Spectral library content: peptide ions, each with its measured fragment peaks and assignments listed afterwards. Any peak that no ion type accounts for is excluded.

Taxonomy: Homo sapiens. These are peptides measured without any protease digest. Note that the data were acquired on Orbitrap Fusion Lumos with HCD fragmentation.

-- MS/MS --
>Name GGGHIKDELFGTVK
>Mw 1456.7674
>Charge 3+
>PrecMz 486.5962
110.071[32] "immonium H"
120.081[100] "immonium F"
129.102[87] "y(1)-H2O"
130.086[18] "y(1)-NH3"
147.113[25] "y(1)"
195.088[7] "internal-GH"
246.181[11] "y(2)"
281.135[10] "a(4)"
288.134[6] "internal-FGT-H2O"
306.145[6] "internal-FGT"
309.131[15] "b(4)"
333.170[7] "b(7)²⁺"
386.240[9] "y(4)-H2O"
394.219[10] "a(5)"
397.693[11] "b(8)²⁺"
404.250[31] "y(4)"
422.214[12] "b(5)"
454.236[12] "b(9)²⁺"
550.308[6] "b(6)"
551.320[55] "y(5)"
597.801[8] "b(12)-H2O²⁺"
664.403[15] "y(6)"
794.379[20] "b(8)"
907.464[9] "b(9)"
908.469[11] "y(8)"
Conf.: near certain, 99%